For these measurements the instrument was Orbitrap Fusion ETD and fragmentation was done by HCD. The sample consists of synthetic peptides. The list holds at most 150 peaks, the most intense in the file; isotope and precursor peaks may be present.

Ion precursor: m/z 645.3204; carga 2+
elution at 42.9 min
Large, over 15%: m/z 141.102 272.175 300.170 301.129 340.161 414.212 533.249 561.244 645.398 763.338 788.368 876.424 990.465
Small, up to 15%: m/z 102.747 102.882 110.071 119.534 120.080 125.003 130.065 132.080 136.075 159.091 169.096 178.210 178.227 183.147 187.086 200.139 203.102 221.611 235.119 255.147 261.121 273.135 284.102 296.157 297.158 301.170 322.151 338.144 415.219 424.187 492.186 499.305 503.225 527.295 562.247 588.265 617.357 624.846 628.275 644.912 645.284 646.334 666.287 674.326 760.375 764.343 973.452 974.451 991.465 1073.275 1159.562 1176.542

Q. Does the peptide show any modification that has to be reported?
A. No, none.

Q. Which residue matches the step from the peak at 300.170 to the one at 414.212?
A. With a residue mass of 114.043, asparagine (N) matches the gap of 114.042.

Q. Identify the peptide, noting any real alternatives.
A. IWNLPYYHPS (prob. 99%)

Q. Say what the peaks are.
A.
immonium H: 110.071
immonium Y: 136.075
immonium W: 159.091
y2: 203.102
int. HP: 235.119
int. PY: 261.121
a2: 272.175
int. WN-CO: 273.135
b2: 300.170
int. WN: 301.129
b2 iso1: 301.170
y3-H2O: 322.151
y3: 340.161
b3: 414.212
b3 iso1: 415.219
int. PYY: 424.187
y4: 503.225
b4: 527.295
int. PYYH: 561.244
int. PYYH iso1: 562.247
y5: 666.287
y6: 763.338
y6 iso1: 764.343
y7: 876.424
y8: 990.465
y8 iso1: 991.465
y9: 1176.542